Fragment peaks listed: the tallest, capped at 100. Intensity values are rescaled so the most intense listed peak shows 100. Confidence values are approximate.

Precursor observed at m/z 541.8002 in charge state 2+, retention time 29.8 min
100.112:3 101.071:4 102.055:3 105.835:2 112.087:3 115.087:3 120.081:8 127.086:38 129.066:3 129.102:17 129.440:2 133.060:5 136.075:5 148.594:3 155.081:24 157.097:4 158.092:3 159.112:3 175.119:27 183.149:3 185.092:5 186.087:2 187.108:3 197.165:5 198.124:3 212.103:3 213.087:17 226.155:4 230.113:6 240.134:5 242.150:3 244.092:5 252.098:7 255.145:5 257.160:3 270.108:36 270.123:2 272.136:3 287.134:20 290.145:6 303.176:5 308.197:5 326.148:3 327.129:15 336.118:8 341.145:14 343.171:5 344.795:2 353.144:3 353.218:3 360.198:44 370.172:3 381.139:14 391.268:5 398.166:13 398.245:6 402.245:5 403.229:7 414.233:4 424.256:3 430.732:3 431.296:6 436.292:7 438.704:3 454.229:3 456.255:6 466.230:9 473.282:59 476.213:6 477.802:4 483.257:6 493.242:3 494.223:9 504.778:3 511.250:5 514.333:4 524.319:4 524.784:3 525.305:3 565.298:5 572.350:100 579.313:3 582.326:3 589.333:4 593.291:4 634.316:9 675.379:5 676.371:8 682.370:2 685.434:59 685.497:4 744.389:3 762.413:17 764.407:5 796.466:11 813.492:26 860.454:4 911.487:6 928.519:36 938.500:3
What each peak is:
| m/z | ion |
|---|---|
| 175.119 | y1 +R |
| 303.176 | y2 +Q |
| 360.198 | y3 +G |
| 473.282 | y4 +I |
| 572.350 | y5 +V |
| 685.434 | y6 +L |
| 813.492 | y7 +Q |
| 928.519 | y8 +D |
| 155.081 | b2 +GP |
| 270.108 | b3 +D |
| 398.166 | b4 +Q |
| 511.250 | b5 +L |
| 158.092 | y1-NH3 |
| 343.171 | y3-NH3 |
| 456.255 | y4-NH3 |
| 796.466 | y7-NH3 |
| 911.487 | y8-NH3 |
| 504.778 | y9-NH3++ |
| 252.098 | b3-H2O |
| 381.139 | b4-NH3 |
| 493.242 | b5-H2O |
| 494.223 | b5-NH3 |
| 593.291 | b6-NH3 |
| 762.413 | b8-H2O |
| 127.086 | a2 |
| 370.172 | a4 |
| 483.257 | a5 |
| 185.092 | int PD-CO |
| 186.087 | int GQ |
| 213.087 | int PD |
| 242.150 | int QL |
| 244.092 | int DQ |
| 341.145 | int PDQ |
| 454.229 | int PDQL |
| 101.071 | imm Q |
| 112.087 | imm R-NH3 |
First choice: GPDQLVIGQR [99%]
Calculated monoisotopic mass: 1081.5880 Da
Share of listed intensity explained: 67%
Backbone bonds with an ion: 8 of 9
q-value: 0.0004
Source protein: ESX-3 secretion system protein EccC3 (eccC3, P9WNA9)
Position in protein: 1077-1086
Taxon: Mycobacterium tuberculosis
Observed mass: 1081.586 Da
Residues the ladder does not order: G1-P2

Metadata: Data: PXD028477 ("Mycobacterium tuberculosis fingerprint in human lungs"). The study covers Homo sapiens and Mycobacterium tuberculosis H37Rv. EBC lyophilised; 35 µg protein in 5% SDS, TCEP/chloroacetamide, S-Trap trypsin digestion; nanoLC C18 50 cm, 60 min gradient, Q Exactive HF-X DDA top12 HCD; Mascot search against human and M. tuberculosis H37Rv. The sample: material: exhaled breath condensate; extract: total protein, trypsin digest. The proteins underwent trypsin digestion. Tandem mass spectra were obtained on Q Exactive HF-X.